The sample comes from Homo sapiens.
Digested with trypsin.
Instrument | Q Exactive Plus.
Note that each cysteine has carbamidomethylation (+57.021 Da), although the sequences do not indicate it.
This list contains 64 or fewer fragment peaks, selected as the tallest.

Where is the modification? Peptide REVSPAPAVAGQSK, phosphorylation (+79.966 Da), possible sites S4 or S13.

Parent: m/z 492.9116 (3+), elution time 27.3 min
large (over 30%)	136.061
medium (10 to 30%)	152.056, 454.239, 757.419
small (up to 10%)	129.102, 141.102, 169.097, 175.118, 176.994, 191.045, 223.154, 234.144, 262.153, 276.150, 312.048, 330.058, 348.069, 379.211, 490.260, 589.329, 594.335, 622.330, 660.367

There is a fit between y5 at 490.260, y6 at 589.329 and y8 at 757.419 and S4, and none between y5 at 490.260, y6 at 589.329 and y8 at 757.419 and S13. So it is S4: REVS(+79.97)PAPAVAGQSK.

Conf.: very strong
Explained peaks:
- 454.239: b4-H3PO4
- 757.419: y8
- 622.330: b6-H3PO4
- 589.329: y6
- 490.260: y5
- 379.211: y8^2
- 660.367: y7
- 129.102: y1-H2O
- 276.150: b5-H3PO4^2
- 234.144: y2